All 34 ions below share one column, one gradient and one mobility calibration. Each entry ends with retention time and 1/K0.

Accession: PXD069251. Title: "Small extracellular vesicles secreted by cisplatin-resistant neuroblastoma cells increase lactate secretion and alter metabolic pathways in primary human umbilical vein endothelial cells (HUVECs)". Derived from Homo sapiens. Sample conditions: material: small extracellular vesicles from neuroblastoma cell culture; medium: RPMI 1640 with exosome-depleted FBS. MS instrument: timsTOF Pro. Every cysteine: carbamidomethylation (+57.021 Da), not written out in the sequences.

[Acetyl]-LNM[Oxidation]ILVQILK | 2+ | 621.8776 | 55.3 min | 0.942
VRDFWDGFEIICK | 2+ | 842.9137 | 44.9 min | 1.060
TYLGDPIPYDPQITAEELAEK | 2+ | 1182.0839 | 46.9 min | 1.264
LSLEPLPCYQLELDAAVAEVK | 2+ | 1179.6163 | 55.2 min | 1.279
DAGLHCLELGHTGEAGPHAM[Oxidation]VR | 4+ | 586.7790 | 21.0 min | 0.896
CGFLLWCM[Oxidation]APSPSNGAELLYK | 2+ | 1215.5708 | 51.5 min | 1.289
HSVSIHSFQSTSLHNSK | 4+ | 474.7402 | 13.2 min | 0.790
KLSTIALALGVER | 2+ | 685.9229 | 33.7 min | 0.999
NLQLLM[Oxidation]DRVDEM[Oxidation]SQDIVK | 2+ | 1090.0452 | 34.7 min | 1.228
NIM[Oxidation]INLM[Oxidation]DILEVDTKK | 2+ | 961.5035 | 46.2 min | 1.223
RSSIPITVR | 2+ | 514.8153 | 16.4 min | 0.858
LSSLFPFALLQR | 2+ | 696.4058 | 56.8 min | 0.987
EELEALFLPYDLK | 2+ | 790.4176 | 53.1 min | 1.061
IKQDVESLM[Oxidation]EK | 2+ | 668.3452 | 13.0 min | 0.964
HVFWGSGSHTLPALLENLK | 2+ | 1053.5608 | 42.7 min | 1.257
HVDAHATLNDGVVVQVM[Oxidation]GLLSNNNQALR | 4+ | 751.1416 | 42.3 min | 1.035
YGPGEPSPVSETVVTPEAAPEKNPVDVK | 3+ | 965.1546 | 31.0 min | 1.044
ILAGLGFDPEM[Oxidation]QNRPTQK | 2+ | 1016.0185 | 30.1 min | 1.179
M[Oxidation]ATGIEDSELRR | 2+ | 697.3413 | 14.2 min | 0.971
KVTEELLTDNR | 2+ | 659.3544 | 16.9 min | 0.944
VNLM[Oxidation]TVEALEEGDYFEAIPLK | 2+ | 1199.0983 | 54.8 min | 1.272
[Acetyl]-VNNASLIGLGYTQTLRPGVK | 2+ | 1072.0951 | 40.3 min | 1.369
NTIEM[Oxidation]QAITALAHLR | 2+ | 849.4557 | 43.6 min | 1.139
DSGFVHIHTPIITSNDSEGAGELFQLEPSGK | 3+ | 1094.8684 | 45.0 min | 1.066
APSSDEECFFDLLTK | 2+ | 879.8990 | 48.9 min | 1.080
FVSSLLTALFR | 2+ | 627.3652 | 56.8 min | 0.920
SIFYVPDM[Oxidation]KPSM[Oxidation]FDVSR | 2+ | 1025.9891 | 34.6 min | 1.186
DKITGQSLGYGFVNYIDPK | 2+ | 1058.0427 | 42.3 min | 1.183
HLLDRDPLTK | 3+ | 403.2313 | 17.8 min | 0.724
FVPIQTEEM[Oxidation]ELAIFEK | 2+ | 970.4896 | 48.3 min | 1.227
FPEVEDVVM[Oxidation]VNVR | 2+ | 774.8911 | 39.5 min | 1.021
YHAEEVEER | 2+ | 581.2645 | 9.6 min | 0.890
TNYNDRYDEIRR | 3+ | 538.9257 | 11.9 min | 0.776
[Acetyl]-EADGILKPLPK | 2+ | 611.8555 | 28.4 min | 0.951